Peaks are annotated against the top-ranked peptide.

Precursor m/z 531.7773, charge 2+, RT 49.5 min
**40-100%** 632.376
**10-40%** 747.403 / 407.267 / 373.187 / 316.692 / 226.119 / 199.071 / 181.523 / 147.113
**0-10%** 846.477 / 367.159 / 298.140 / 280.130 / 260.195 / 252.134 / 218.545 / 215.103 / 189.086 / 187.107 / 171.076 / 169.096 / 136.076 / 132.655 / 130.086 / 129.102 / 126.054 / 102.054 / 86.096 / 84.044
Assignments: y1 +K at 147.113; y2 +L at 260.195; y3 +F at 407.267; y5 +PQ at 632.376; y5^2 at 316.692; y6 +D at 747.403; y7 +V at 846.477; y1-H2O at 129.102; y1-NH3 at 130.086; b2-H2O at 199.071; b3-H2O at 298.140; a1 at 102.054; a2 at 189.086; int. SV-H2O at 169.096; int. SV at 187.107; int. VD at 215.103; int. PQ at 226.119; int. PQF at 373.187; E-H2O immonium at 84.044; L/I immonium at 86.096
Match: ESVDPQFLK [high, 99%]
Theoretical neutral mass: 1061.5393 Da | Share of listed intensity explained: 82% | Cleavages seen: 6 of 8 | From protein: Rhoptry kinase family protein ROP26 (Incomplete catalytic triad) (ROP26, A0A125YSW0) | Position in protein: 146-154 | Organism: Toxoplasma gondii | Observed mass: 1061.540 Da

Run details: The sample was prepared from Toxoplasma gondii ME49. Conditions of this sample: strain: ME49; extract: in-gel tryptic digest. Digestion protease: trypsin. Instrument: Orbitrap Eclipse.